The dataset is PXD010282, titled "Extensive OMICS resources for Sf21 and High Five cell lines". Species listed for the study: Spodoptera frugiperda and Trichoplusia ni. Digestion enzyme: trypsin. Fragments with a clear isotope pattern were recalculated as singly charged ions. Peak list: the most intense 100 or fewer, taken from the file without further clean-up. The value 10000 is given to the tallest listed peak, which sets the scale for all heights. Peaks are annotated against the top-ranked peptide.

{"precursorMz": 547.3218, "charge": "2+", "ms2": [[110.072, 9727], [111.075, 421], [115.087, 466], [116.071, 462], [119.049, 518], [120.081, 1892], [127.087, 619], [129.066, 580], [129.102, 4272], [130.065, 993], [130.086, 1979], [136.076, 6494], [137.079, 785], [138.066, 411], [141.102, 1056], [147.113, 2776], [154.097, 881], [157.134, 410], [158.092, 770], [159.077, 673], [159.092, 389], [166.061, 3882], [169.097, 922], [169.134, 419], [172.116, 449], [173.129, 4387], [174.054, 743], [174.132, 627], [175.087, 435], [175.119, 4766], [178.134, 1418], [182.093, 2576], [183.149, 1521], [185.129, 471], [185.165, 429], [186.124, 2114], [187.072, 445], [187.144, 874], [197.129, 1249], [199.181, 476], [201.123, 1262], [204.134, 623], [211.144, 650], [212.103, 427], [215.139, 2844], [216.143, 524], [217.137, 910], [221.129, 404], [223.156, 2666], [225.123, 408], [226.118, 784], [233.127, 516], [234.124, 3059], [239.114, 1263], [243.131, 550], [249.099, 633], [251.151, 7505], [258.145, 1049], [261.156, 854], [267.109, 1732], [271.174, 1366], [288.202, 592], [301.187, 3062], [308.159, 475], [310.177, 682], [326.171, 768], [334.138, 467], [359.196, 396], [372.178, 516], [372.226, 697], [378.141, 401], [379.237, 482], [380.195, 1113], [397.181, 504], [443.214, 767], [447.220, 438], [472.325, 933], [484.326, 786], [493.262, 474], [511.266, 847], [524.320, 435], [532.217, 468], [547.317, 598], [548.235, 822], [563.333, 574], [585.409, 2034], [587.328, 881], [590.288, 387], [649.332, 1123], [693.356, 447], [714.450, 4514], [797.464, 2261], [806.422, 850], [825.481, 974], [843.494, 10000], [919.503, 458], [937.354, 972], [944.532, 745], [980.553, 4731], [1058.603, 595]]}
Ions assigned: y1 = 175.119, y2 = 288.202, y4 = 472.325, y5 = 585.409, y6 = 714.450, y7 = 843.494, y8 = 980.553, b2 = 251.151, b3 = 380.195, b6 = 693.356, y1-NH3 = 158.092, y2-NH3 = 271.174, y7-H2O = 825.481, a2 = 223.156, int(EEL) = 372.178, int(EELA) = 443.214, immonium H = 110.072, immonium H isotope = 111.075
Best match: LHEELAILR, probability 0.99
Monoisotopic mass: 1092.6291 Da
Precursor mass error: -0.1 ppm
Precursor neutral mass: 1092.629 Da